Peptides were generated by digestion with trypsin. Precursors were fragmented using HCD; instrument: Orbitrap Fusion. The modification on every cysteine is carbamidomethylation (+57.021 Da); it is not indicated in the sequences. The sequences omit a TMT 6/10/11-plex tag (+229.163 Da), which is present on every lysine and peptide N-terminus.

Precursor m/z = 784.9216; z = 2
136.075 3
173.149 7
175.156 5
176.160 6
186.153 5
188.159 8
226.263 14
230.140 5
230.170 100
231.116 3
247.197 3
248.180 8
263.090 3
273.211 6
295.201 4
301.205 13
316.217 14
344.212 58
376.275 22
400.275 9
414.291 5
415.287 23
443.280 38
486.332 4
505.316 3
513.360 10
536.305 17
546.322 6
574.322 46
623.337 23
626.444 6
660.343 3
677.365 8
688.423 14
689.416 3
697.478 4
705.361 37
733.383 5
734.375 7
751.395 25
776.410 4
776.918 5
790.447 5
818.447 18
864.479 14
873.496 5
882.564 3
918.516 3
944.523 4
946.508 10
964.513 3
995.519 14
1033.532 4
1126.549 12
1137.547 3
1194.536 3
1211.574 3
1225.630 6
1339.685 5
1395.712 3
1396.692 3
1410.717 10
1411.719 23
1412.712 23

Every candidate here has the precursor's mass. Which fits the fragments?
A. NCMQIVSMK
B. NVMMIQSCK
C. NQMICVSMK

Chosen: B (NVMMIQSCK).

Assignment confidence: very strong
Explained peaks:
| m/z | ion |
|---|---|
| 230.170 | intact tag |
| 231.116 | int VM |
| 263.090 | int MM |
| 316.217 | a1 |
| 344.212 | b1 |
| 376.275 | y1 |
| 415.287 | a2 |
| 443.280 | b2 |
| 536.305 | y2 |
| 546.322 | a3 |
| 574.322 | b3 |
| 623.337 | y3 |
| 677.365 | a4 |
| 705.361 | b4 |
| 733.383 | y4-H2O |
| 734.375 | y4-NH3 |
| 751.395 | y4 |
| 776.410 | parent-NH3++ |
| 776.918 | parent-NH3++ isotope |
| 790.447 | a5 |
| 818.447 | b5 |
| 864.479 | y5 |
| 946.508 | b6 |
| 995.519 | y6 |
| 1033.532 | b7 |
| 1126.549 | y7 |
| 1225.630 | y8 |